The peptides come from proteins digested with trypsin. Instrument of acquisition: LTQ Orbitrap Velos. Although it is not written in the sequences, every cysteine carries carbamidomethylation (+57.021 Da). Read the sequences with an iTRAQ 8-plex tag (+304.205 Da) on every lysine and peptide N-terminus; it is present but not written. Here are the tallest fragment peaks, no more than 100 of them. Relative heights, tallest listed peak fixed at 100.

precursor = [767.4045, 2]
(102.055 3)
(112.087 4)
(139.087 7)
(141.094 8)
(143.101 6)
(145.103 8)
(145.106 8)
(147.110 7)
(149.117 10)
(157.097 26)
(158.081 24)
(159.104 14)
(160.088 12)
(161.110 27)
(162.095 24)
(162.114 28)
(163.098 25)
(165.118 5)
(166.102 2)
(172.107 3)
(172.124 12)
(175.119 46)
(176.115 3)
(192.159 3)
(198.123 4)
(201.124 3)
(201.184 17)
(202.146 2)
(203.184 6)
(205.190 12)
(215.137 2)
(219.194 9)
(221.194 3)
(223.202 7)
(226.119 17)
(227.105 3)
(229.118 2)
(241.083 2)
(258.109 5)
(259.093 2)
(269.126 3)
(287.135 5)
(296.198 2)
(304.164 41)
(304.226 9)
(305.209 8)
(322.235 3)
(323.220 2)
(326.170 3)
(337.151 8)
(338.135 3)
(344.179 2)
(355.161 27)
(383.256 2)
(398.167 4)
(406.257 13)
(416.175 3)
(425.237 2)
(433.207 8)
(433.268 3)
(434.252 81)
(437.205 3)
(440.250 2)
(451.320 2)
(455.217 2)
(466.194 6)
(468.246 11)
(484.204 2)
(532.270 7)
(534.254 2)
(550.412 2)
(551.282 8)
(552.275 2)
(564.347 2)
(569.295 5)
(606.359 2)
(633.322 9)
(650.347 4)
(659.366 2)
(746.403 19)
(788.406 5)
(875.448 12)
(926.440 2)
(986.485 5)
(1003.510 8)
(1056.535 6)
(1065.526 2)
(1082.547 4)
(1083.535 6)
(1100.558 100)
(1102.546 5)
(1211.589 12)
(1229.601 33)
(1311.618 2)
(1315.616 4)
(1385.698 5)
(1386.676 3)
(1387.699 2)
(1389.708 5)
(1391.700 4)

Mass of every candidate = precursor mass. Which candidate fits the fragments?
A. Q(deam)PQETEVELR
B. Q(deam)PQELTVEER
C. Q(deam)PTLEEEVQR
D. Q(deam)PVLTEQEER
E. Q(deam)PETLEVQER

Choice B (Q(deam)PQELTVEER).

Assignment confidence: 0.99
Fragment annotation: 102.055 -> immonium E, 112.087 -> immonium R-NH3, 175.119 -> y1, 287.135 -> y2-NH3, 304.164 -> y2, 326.170 -> ELT-H2O internal, 337.151 -> PQE-H2O internal, 344.179 -> ELT internal, 355.161 -> PQE internal, 406.257 -> a1, 416.175 -> y3-NH3, 433.207 -> y3, 434.252 -> b1, 468.246 -> PQEL internal, 532.270 -> y4, 569.295 -> PQELT internal, 633.322 -> y5, 659.366 -> b3, 746.403 -> y6, 788.406 -> b4, 875.448 -> y7, 986.485 -> y8-NH3, 1003.510 -> y8, 1082.547 -> y9-H2O, 1083.535 -> y9-NH3, 1100.558 -> y9